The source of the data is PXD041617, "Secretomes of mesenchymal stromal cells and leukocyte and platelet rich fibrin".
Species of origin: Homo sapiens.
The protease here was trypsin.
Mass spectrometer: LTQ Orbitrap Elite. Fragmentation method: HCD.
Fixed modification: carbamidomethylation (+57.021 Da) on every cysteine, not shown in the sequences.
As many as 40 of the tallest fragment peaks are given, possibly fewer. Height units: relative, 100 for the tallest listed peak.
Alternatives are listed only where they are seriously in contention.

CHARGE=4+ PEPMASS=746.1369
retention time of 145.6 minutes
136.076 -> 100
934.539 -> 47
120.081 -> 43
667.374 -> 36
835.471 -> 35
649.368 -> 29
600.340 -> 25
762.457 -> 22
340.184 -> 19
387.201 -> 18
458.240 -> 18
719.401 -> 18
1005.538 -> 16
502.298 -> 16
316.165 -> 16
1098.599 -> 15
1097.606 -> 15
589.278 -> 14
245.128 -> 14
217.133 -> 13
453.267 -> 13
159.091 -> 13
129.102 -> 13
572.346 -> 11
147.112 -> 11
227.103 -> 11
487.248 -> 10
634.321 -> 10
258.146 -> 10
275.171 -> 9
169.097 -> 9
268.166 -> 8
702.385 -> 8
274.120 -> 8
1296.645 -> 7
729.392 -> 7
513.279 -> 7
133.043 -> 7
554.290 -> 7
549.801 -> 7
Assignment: KPEAQLPAVYPFAAAMYQNELFNLQK [90%]
Formula: C139H209N33O38S
Calculated monoisotopic mass: 2980.5157 Da
Precursor mass error: +0.9 ppm
Intensity explained: 78%
Bonds covered: 12 of 25
Protein match: Ras GTPase-activating-like protein IQGAP2 (IQGAP2, Q13576)
Taxon: Homo sapiens
Interpreted peaks: 136.08 immonium Y, 934.54 b9, 120.08 immonium F, 667.37 b6, 835.47 b8, 649.37 y5, 762.46 y6, 387.20 PFAA internal, 458.24 PFAAA internal, 1005.54 y8, 502.30 y4, 316.17 PFA internal, 1098.60 b10 iso1, 1097.61 b10, 589.28 PFAAAM internal, 245.13 PF internal, 217.13 PF-CO internal, 129.10 y1-H2O, 147.11 y1, 227.10 PE internal, 258.15 y2-NH3, 275.17 y2, 169.10 b3-H2O++, 268.17 PAV internal, 274.12 AAM internal, 1296.65 y10, 554.29 b5